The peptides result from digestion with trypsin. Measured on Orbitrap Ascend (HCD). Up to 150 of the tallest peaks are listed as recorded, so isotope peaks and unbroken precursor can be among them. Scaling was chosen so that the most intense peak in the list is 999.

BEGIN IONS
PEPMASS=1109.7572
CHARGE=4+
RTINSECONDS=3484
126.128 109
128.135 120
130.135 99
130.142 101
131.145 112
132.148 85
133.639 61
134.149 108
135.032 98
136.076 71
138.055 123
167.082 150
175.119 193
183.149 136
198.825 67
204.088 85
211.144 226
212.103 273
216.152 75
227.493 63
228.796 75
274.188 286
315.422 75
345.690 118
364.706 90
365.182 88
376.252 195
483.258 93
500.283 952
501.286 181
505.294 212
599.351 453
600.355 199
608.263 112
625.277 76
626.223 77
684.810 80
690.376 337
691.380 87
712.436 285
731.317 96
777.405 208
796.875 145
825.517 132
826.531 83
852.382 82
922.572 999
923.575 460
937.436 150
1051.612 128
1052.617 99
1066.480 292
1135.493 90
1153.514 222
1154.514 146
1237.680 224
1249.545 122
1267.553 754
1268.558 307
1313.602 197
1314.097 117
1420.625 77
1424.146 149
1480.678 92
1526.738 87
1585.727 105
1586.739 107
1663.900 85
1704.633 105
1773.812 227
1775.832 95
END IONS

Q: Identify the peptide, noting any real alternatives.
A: (+304.21)-AEGQSC(+57.02)ESNPNLGYPC(+57.02)NHVMLSC(+57.02)C(+57.02)EGEEPLIVPEVR - 99%

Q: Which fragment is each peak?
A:
* 126.128 = reporter
* 128.135 = reporter
* 130.135 = reporter
* 130.142 = reporter
* 131.145 = reporter
* 132.148 = reporter
* 134.149 = reporter
* 136.076 = imm. Y
* 175.119 = y1
* 183.149 = internal PL-CO
* 211.144 = internal PL
* 212.103 = internal NP
* 274.188 = y2
* 376.252 = b1
* 483.258 = y4-NH3
* 500.283 = y4
* 501.286 = y4 M+1
* 505.294 = b2
* 599.351 = y5
* 600.355 = y5 M+1
* 608.263 = internal PC(+57.02)NHV
* 690.376 = b4
* 691.380 = b4 M+1
* 712.436 = y6
* 777.405 = b5
* 825.517 = y7
* 922.572 = y8
* 923.575 = y8 M+1
* 937.436 = b6
* 1051.612 = y9
* 1052.617 = y9 M+1
* 1066.480 = b7
* 1135.493 = b8-H2O
* 1153.514 = b8
* 1154.514 = b8 M+1
* 1237.680 = y11
* 1249.545 = y32 3+
* 1267.553 = b9
* 1268.558 = b9 M+1
* 1526.738 = y13
* 1773.812 = y15

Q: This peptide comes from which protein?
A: Fibulin-2 (FBLN2, P98095), residues 530 to 565.

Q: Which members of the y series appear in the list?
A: y1, y2, y4, y5, y6, y7, y8, y9, y11, y13, y15 and y32.

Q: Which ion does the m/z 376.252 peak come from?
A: m/z 376.252 is b1: the first residue (A), charge 1+.